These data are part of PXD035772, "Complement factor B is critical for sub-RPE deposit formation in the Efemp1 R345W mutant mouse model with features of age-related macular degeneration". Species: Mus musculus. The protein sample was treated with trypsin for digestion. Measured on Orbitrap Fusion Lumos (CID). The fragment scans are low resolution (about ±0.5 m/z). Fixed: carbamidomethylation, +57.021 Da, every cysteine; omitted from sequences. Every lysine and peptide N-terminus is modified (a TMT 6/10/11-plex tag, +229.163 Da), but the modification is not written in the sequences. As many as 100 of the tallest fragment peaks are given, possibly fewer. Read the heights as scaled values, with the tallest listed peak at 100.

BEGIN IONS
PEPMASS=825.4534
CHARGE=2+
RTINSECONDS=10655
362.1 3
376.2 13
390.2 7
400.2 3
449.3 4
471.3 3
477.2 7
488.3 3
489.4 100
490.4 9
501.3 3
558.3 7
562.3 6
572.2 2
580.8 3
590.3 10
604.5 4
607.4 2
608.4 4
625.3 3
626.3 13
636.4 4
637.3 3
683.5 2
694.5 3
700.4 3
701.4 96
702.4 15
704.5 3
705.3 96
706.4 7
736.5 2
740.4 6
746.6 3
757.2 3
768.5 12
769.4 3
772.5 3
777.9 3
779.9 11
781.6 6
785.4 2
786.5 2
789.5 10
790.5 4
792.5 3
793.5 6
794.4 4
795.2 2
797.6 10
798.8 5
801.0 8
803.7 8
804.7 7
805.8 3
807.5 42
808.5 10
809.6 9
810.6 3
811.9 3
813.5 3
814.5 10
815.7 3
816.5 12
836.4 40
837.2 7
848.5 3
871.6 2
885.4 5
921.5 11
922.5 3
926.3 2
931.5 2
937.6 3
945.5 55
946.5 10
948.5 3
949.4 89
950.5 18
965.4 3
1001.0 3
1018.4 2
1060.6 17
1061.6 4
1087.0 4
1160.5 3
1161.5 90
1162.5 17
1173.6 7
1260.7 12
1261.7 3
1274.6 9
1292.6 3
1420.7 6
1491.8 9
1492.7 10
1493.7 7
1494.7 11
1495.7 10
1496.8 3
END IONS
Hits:
#1 CSLDMIPDLK (confidence 0.99)
Mods: only the fixed ones; Formula: C66[13C]8H126N14[15N]2O21S2; Matched intensity: 69%; Organism: Mus musculus; Residues whose order the peaks leave open: none
Explained peaks:
m/z 362.1: a1+
m/z 376.2: y1+
m/z 390.2: b1+
m/z 449.3: a2+
m/z 477.2: b2+
m/z 489.4: y2+
m/z 490.4: y2+ 13C
m/z 562.3: a3+
m/z 572.2: b3-H2O+
m/z 590.3: b3+
m/z 604.5: y3+
m/z 683.5: y4-H2O+
m/z 701.4: y4+
m/z 702.4: y4+ 13C
m/z 705.3: b4+
m/z 706.4: b4+ 13C
m/z 814.5: y5+
m/z 815.7: y5+ 13C
m/z 816.5: precursor-H2O++
m/z 836.4: b5+
m/z 837.2: b5+ 13C
m/z 921.5: a6+
m/z 931.5: b6-H2O+
m/z 945.5: y6+
m/z 946.5: y6+ 13C
m/z 949.4: b6+
m/z 950.5: b6+ 13C
m/z 1060.6: y7+
m/z 1061.6: y7+ 13C
m/z 1161.5: b8+
m/z 1162.5: b8+ 13C
m/z 1173.6: y8+
m/z 1260.7: y9+
m/z 1261.7: y9+ 13C
m/z 1274.6: b9+